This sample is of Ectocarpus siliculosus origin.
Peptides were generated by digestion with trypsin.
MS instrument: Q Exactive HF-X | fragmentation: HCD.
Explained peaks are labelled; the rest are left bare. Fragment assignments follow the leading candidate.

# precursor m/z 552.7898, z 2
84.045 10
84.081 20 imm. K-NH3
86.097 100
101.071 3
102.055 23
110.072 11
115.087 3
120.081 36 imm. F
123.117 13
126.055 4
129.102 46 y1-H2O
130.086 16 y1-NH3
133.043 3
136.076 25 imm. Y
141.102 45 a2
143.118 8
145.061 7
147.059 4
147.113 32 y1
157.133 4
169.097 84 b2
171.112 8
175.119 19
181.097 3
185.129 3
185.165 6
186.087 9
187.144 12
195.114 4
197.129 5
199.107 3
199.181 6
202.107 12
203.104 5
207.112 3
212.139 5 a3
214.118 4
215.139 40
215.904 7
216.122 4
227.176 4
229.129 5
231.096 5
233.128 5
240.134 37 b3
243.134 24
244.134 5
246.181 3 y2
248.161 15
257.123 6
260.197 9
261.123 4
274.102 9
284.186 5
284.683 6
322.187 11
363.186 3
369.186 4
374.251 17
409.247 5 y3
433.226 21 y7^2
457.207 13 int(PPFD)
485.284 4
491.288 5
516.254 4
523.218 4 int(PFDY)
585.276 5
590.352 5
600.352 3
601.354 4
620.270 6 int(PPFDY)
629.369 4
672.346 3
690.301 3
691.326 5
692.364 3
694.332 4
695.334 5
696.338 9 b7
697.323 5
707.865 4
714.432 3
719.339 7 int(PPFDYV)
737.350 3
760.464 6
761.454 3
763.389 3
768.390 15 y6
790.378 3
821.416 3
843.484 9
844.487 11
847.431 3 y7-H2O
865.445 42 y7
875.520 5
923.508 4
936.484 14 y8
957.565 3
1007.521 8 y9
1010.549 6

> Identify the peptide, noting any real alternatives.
{"PAAPPFDYVK": "very high, 99%"}

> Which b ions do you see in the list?
b2, b3 and b7.

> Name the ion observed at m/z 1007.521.
Assignment for m/z 1007.521: y9, i.e. the last 9 residues (AAPPFDYVK), charge 1+.

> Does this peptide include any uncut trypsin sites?
No missed sites.